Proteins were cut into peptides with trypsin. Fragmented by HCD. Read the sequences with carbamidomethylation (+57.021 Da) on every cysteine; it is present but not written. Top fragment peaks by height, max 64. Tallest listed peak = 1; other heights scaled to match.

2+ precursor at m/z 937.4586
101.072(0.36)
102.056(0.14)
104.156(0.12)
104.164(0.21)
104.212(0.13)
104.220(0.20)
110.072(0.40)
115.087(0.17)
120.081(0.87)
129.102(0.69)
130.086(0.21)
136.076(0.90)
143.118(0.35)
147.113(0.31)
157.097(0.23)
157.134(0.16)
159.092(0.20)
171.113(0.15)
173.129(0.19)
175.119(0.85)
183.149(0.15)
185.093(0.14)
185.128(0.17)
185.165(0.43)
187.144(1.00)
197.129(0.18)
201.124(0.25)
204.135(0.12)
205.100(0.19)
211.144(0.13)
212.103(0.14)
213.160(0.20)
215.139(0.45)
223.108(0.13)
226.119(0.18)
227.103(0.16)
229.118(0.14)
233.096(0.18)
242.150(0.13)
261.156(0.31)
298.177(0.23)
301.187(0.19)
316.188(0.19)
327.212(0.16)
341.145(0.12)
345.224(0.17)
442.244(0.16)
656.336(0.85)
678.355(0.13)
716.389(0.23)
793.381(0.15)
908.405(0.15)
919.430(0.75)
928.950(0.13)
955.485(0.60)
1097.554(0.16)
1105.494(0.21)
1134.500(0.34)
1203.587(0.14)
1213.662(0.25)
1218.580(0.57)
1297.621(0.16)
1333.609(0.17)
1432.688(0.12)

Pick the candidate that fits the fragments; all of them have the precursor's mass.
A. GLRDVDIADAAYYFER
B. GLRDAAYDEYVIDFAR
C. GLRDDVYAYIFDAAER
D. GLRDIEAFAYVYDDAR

A fits best.

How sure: high, 99%
Fragment ions: Y immonium 136.076, F immonium 120.081, b6 656.336, y1 175.119, y7 919.430, b9 955.485, y10 1218.580, a2 143.118, y9 1105.494, y11 1333.609, b3 327.212, b4 442.244, b11 1097.554, b2 171.113, E immonium 102.056, precursor-NH3++ 928.950, y12 1432.688